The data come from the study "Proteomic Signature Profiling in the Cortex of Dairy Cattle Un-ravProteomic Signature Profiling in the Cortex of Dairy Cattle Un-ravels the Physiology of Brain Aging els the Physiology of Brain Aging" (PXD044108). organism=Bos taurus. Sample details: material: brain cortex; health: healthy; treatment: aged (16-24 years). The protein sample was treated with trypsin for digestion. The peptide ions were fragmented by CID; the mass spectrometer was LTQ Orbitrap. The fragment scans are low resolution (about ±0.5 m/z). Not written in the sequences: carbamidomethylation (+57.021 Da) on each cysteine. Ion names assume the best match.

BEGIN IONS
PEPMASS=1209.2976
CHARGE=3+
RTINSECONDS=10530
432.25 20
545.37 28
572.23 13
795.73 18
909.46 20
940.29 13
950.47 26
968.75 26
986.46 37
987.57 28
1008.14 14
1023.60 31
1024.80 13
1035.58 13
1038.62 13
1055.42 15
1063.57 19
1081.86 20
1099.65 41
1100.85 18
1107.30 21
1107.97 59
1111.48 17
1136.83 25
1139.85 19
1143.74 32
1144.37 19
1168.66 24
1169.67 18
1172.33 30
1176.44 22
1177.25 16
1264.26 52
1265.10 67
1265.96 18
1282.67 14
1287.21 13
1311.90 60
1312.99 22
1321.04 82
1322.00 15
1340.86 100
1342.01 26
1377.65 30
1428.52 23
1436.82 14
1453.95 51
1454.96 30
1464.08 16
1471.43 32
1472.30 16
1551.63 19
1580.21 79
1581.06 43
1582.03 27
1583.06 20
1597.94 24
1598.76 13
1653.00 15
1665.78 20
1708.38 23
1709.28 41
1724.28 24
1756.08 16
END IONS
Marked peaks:
y3 432.25
y4 545.37
y7 909.46
y8 1023.60
y9 1136.83
y11 1340.86
y12 1453.95
y14 1653.00
y18++ 1035.58
y20++ 1107.97
y21++ 1172.33
y23++ 1264.26
y24++ 1321.04
y25++ 1377.65
y27++ 1471.43
y28++ 1551.63
y29++ 1580.21
y32++ 1708.38
b10 986.46
b11 1099.65
b18 1756.08
b23++ 1143.74
b31++ 1597.94
y12-NH3 1436.82
y24-H2O++ 1311.90
b12-H2O 1168.66
y8 13C 1024.80
b11 13C 1100.85
b12-H2O 13C 1169.67
y11 13C 1342.01
y12 13C 1454.96
Possible identities:
- LPSGLGCSTILSPEGSAQFAAQIFGLNNHLIWAR - near certain
Elemental formula: C163H253N45O47S
Monoisotopic mass: 3624.8511 Da
Matched intensity: 60%
Bonds covered: 19 of 33
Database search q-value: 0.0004
Protein match: Phosphoribosylaminoimidazole carboxylase (PAICS, F1MN04)
Protein positions: 850-883
Species: Bos taurus
Measured neutral mass: 3624.871 Da
Residues whose order the peaks leave open: L1-P2, S3-L5, S8-T9, S12-P13, G15-S16, A17-Q18, F19-A20, A21-Q22, F24-G25, N28-L30, W32-R34